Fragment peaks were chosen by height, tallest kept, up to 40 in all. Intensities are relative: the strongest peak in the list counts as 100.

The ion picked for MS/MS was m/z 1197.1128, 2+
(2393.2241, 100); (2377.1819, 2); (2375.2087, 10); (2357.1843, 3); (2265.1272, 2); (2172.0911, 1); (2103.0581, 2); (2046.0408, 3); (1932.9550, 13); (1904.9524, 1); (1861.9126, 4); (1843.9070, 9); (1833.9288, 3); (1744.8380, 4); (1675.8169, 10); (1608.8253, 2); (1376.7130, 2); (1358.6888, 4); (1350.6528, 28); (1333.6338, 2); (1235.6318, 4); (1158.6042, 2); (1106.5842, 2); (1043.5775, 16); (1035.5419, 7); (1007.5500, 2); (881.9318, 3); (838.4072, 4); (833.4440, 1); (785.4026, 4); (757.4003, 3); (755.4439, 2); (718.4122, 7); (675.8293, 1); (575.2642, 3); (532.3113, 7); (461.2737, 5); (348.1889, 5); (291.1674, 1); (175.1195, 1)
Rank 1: RETGMPIHIAEDPLDSVALGSGK [99%]
Modified residues: none
Calculated mass: 2392.2057 Da
Error: +2.3 ppm
Bond coverage: 13 of 22
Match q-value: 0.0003
Residues whose order the peaks leave open: R1-M5, P6-I7, H8-I9, P13-L14, S21-K23
Peak assignments: y3 at 291.1674, y4 at 348.1889, y5 at 461.2737, y6 at 532.3113, b5 at 575.2642, b12^2 at 675.8293, y8 at 718.4122, a7 at 757.4003, b7 at 785.4026, y9 at 833.4440, b15^2 at 838.4072, b16^2 at 881.9318, a9 at 1007.5500, b9 at 1035.5419, y11 at 1043.5775, b10 at 1106.5842, y12 at 1158.6042, b11 at 1235.6318, b12-NH3 at 1333.6338, b12 at 1350.6528, y14 at 1358.6888, y16 at 1608.8253, b15 at 1675.8169, b16-H2O at 1744.8380, a17 at 1833.9288, b17-H2O at 1843.9070, b17 at 1861.9126, a18 at 1904.9524, b18 at 1932.9550, b19 at 2046.0408, b20 at 2103.0581, b21-H2O at 2172.0911, prec at 2393.2241

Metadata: The sample is from Streptomyces rimosus subsp. rimosus. Proteins were subjected to digestion with trypsin. Measurements were performed with Q Exactive HF as the instrument. Charge deconvolution was applied to those fragments whose charge was readable.